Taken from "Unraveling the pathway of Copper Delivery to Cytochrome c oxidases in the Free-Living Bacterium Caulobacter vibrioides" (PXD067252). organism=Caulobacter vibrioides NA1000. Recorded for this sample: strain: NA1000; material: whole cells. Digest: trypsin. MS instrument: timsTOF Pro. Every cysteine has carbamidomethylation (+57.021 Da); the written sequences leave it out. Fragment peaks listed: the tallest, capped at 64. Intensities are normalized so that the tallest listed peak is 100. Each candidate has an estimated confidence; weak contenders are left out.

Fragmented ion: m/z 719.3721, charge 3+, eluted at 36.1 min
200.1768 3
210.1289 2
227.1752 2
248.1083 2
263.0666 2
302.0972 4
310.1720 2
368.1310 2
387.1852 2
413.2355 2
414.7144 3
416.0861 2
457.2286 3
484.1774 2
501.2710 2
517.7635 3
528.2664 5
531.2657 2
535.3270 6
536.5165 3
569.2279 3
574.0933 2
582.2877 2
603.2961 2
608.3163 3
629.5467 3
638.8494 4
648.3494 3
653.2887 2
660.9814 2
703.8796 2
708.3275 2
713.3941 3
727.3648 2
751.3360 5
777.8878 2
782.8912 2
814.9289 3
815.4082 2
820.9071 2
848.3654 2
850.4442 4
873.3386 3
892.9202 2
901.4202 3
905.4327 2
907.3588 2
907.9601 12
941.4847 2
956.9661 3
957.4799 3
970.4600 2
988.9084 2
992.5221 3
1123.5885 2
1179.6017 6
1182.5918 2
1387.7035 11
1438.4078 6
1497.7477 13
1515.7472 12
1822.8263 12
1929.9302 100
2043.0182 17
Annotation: 1929.93 = y20; 2043.02 = y21; 1497.75 = y16-H2O; 907.96 = y19++; 1515.75 = y16; 1387.70 = y15; 535.33 = y5; 1179.60 = y13; 528.27 = b5; 850.44 = y18++; 302.10 = internal-DDA; 956.97 = y20-NH3++; 457.23 = b4; 517.76 = b10++; 814.93 = y17++; 603.30 = b13++; 227.18 = b2
Candidate: IIDDAIQAHGGGGVTTDFGLAK
Assignment confidence: 0.99
Explained intensity: 63%
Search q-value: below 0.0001
Protein match: Acyl-CoA dehydrogenase (CCNA_00726, A0A0H3C5E8)
Protein positions: 363-384
Species: Caulobacter vibrioides
Precursor neutral mass: 2155.094 Da